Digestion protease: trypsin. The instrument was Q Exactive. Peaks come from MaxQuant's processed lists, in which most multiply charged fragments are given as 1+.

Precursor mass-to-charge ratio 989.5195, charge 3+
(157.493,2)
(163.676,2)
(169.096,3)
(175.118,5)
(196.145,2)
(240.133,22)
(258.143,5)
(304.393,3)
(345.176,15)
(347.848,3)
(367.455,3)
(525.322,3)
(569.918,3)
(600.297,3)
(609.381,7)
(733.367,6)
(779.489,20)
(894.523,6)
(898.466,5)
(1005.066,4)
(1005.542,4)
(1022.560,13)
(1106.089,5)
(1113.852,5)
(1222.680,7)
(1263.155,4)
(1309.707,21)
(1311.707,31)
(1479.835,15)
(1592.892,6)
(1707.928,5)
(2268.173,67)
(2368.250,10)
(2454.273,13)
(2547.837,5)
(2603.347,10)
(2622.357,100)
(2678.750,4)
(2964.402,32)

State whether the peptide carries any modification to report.
The answer is no.

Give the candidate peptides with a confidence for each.
GSLSPASVGSDTLSDLGISSLQDGLALHIR
Confidence: confident, 99%

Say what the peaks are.
internal PA at 169.096 | y1 at 175.118 | b3-H2O at 240.133 | b3 at 258.143 | b4 at 345.176 | b7 at 600.297 | y5 at 609.381 | y7 at 779.489 | y8 at 894.523 | y19++ at 1005.066 | y9-NH3 at 1005.542 | y9 at 1022.560 | y21++ at 1106.089 | y11 at 1222.680 | y25++ at 1263.155 | y12 at 1309.707 | y26++ at 1311.707 | y14 at 1479.835 | y15 at 1592.892 | y16 at 1707.928 | y22 at 2268.173 | y24 at 2454.273 | y26 at 2622.357

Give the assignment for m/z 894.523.
The ion at m/z 894.523 is y8, corresponding to the last 8 residues (DGLALHIR), charge 1+.

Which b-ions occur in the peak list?
b3, b4 and b7.

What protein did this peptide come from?
Acetyl-CoA carboxylase 1 (ACACA, Q13085), residues 47 to 76.